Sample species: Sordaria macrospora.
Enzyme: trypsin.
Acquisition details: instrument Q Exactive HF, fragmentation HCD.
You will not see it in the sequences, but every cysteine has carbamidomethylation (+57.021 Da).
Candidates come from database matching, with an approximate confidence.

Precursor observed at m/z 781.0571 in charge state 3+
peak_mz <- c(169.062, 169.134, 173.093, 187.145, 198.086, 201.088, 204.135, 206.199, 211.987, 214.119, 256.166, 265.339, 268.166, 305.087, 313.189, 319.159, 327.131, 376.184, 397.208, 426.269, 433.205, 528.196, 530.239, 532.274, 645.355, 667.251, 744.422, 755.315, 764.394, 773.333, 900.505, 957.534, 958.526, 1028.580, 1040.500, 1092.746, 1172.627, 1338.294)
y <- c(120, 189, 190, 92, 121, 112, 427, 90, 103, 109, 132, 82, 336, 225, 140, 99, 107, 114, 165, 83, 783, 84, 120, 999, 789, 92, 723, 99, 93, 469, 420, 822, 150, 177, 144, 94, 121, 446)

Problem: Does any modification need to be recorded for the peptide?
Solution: Yep: deamidation on N23.

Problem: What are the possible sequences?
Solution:
  ATIDEENPVAEGSAGGVVIVGGN(+0.98)GK | 0.98

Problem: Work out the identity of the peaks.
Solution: 173.093 b2, 201.088 int(AE), 204.135 y2, 214.119 int(GGV), 256.166 int(GVV), 268.166 b3-H2O, 313.189 int(GGVV), 319.159 y3, 376.184 y4, 397.208 int(PVAE), 433.205 y5, 530.239 b5, 532.274 y6, 645.355 y7, 744.422 y8, 755.315 b7-H2O, 773.333 b7, 900.505 y10, 957.534 y11, 1028.580 y12, 1040.500 b10, 1172.627 y14

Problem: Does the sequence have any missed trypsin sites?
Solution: None were missed.

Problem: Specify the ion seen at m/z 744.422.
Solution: Peak at m/z 744.422, assigned y8: the last 8 residues (VIVGGNGK), charge 1+.

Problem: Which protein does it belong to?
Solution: Vacuolar ATP synthase subunit E (SMACR_05215, A0A8S8ZQT9), residues 169 to 193.

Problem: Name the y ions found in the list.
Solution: y2, y3, y4, y5, y6, y7, y8, y10, y11, y12 and y14.